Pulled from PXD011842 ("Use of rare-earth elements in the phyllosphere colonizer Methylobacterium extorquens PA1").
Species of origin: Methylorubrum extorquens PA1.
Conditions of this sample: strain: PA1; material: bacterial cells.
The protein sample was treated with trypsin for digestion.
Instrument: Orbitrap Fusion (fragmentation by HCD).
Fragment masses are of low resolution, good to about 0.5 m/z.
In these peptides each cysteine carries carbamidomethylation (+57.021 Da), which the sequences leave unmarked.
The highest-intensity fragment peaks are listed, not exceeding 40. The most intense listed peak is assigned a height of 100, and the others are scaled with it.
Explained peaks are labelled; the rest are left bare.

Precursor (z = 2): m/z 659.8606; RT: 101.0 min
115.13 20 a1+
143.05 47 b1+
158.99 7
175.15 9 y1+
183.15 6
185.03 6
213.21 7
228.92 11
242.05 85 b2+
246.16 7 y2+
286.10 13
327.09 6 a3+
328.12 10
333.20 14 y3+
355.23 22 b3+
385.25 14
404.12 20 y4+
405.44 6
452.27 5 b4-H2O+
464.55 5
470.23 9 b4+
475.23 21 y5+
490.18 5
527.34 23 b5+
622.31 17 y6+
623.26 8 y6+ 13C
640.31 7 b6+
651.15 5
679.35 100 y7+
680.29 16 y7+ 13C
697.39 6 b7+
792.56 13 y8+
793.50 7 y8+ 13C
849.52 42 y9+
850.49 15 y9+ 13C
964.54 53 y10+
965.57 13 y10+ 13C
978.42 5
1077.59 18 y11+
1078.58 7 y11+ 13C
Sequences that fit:
- [Carbamyl]-VVIDGLGFAASAR, probability 85%
Explained intensity: 86%
Bonds covered: 12 of 12
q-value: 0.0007
Source protein: Probable cytosol aminopeptidase (pepA, A9VXD6)
Residues: 111-123
Protein's organism: Methylorubrum extorquens